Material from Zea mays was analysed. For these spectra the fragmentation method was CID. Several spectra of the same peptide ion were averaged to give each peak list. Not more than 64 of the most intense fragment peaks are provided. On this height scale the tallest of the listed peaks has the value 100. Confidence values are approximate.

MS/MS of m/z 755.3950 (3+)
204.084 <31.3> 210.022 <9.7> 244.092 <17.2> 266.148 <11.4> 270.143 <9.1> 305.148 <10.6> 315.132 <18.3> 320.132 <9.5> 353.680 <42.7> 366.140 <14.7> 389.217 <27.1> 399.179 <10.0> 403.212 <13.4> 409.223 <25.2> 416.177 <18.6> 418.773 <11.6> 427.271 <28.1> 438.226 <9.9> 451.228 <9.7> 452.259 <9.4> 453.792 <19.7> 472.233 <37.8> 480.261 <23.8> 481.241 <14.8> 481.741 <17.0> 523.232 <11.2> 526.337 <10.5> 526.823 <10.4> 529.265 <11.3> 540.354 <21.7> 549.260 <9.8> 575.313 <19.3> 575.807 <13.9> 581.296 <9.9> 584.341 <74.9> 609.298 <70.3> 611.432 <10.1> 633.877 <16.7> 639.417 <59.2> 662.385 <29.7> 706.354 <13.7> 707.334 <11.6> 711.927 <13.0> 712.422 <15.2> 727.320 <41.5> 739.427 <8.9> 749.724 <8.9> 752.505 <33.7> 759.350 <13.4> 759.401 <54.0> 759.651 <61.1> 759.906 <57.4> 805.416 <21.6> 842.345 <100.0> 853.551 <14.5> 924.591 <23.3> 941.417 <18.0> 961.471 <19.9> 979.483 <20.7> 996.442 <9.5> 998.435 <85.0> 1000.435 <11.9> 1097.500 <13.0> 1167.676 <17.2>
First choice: KGGIALVLTAQDVGVDGFC[+57.0215]TSR - almost certain, 99%
Chemical formula: C97H162N28O32S | Theoretical neutral mass: 2263.1631 Da | Intensity explained: 49% | Bond coverage: 13 of 21 | Residues the ladder does not order: K1-A5, G17-F18, C19-R22
Ions assigned:
204.084 <31.3>[unassigned] 210.022 <9.7>[unassigned] 244.092 <17.2>[internal QD] 266.148 <11.4>[unassigned] 270.143 <9.1>[unassigned] 305.148 <10.6>[unassigned] 315.132 <18.3>[internal AQD] 320.132 <9.5>[unassigned] 353.680 <42.7>[unassigned] 366.140 <14.7>[unassigned] 389.217 <27.1>[unassigned] 399.179 <10.0>[unassigned] 403.212 <13.4>[unassigned] 409.223 <25.2>[unassigned] 416.177 <18.6>[internal TAQD] 418.773 <11.6>[b9-NH3++] 427.271 <28.1>[b5+] 438.226 <9.9>[unassigned] 451.228 <9.7>[unassigned] 452.259 <9.4>[unassigned] 453.792 <19.7>[b10-H2O++] 472.233 <37.8>[unassigned] 480.261 <23.8>[unassigned] 481.241 <14.8>[unassigned] 481.741 <17.0>[unassigned] 523.232 <11.2>[y4+] 526.337 <10.5>[unassigned] 526.823 <10.4>[b11++] 529.265 <11.3>[unassigned] 540.354 <21.7>[b6+] 549.260 <9.8>[y10++] 575.313 <19.3>[unassigned] 575.807 <13.9>[unassigned] 581.296 <9.9>[unassigned] 584.341 <74.9>[b12++] 609.298 <70.3>[unassigned] 611.432 <10.1>[a7+] 633.877 <16.7>[b13++] 639.417 <59.2>[b7+] 662.385 <29.7>[b14++] 706.354 <13.7>[unassigned] 707.334 <11.6>[unassigned] 711.927 <13.0>[b15++] 712.422 <15.2>[b15++ iso1] 727.320 <41.5>[y6+] 739.427 <8.9>[unassigned] 749.724 <8.9>[p-NH3+++] 752.505 <33.7>[b8+] 759.350 <13.4>[unassigned] 759.401 <54.0>[unassigned] 759.651 <61.1>[unassigned] 759.906 <57.4>[unassigned] 805.416 <21.6>[unassigned] 842.345 <100.0>[y7+] 853.551 <14.5>[b9+] 924.591 <23.3>[b10+] 941.417 <18.0>[y8+] 961.471 <19.9>[unassigned] 979.483 <20.7>[unassigned] 996.442 <9.5>[unassigned] 998.435 <85.0>[y9+] 1000.435 <11.9>[unassigned] 1097.500 <13.0>[y10+] 1167.676 <17.2>[b12+]